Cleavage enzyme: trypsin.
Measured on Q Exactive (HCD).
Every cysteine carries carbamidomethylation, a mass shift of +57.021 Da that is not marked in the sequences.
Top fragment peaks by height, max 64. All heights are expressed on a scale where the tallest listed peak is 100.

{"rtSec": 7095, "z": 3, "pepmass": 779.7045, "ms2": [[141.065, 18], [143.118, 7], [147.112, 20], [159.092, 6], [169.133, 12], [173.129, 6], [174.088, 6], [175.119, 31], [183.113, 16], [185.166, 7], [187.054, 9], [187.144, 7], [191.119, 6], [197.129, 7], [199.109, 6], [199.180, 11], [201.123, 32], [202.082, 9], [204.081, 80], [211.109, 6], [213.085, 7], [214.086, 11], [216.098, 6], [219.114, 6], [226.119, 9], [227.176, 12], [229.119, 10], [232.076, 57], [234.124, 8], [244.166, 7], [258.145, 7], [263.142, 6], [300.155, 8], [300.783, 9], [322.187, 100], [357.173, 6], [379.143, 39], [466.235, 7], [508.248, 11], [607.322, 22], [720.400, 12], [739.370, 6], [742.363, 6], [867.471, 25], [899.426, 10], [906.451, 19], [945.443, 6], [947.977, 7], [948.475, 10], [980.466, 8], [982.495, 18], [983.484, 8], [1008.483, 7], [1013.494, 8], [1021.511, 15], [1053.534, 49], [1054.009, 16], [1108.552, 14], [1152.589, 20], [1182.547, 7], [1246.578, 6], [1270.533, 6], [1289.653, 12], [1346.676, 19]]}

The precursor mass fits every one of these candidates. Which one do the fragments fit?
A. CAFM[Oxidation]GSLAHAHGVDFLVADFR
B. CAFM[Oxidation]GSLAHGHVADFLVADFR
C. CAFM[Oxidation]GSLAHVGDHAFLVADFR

B = CAFM[Oxidation]GSLAHGHVADFLVADFR. Totals of matched b and y ions: 14 for A, 16 for B and 13 for C.

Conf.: 99%
Fragment annotation: 175.119 y1, 322.187 y2, 219.114 y3^2, 508.248 y4, 607.322 y5, 720.400 y6, 867.471 y7, 982.495 y8, 1053.534 y9, 1152.589 y10, 1289.653 y11, 1346.676 y12, 742.363 y13^2, 906.451 y17^2, 232.076 b2, 379.143 b3, 204.081 a2, 173.129 int SL-28, 183.113 int SL-18, 201.123 int SL, 258.145 int GSL